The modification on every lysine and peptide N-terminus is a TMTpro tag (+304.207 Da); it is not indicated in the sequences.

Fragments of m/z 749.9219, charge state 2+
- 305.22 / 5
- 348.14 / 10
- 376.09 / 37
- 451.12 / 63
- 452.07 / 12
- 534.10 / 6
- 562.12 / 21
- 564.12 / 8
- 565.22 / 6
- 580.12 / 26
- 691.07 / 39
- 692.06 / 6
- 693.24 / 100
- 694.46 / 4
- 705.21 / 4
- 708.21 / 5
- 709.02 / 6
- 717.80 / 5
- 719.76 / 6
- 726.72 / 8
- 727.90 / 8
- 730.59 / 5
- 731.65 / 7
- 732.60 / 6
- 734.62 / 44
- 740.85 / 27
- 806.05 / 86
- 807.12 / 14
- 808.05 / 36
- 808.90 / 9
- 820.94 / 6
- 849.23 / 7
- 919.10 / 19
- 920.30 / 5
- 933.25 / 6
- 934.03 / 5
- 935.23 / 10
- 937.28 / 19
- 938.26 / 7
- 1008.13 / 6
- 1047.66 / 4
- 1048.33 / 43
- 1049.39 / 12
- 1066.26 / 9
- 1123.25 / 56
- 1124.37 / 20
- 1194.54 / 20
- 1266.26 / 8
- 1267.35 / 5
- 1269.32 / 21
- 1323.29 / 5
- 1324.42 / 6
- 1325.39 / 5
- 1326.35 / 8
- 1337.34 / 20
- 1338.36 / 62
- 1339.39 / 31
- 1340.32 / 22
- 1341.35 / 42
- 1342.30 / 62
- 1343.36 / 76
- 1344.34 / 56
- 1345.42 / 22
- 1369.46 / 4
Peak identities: y1+ +K at 451.12, y2+ +E at 580.12, y3+ +L at 693.24, y4+ +D at 808.05, y5+ +E at 937.28, y6+ +W at 1123.25, b1+ +A at 376.09, b2+ +W at 562.12, b3+ +E at 691.07, b4+ +D at 806.05, b5+ +L at 919.10, b6+ +E at 1048.33, a1+ at 348.14, a2+ at 534.10, prec-H2O++ at 740.85, y1+ isotope at 452.07, b3+ isotope at 692.06, b4+ isotope at 807.12, y4+ isotope at 808.90, y5+ isotope at 938.26, b6+ isotope at 1049.39, y6+ isotope at 1124.37
Top candidate: AWEDLEK
Chance of being right: 99%
Modified residues: only the fixed ones; Precursor error: -2.1 ppm; Explained intensity: 50%; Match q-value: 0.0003

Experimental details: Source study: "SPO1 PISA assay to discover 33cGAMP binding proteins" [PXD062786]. Sample: Bacillus phage SPO1. Recorded for this sample: material: phage-infected cell lysate; extract: soluble protein after heat treatment (PISA); multiplexed conditions: buffer control, 3′3′-cGAMP 200 µM, 3′3′-cGG 200 µM; heat gradient 48–58 °C. Enzyme: trypsin. Tandem mass spectra were obtained on Orbitrap Eclipse by means of CID fragmentation. Expect fragment mass errors of up to 0.5 m/z.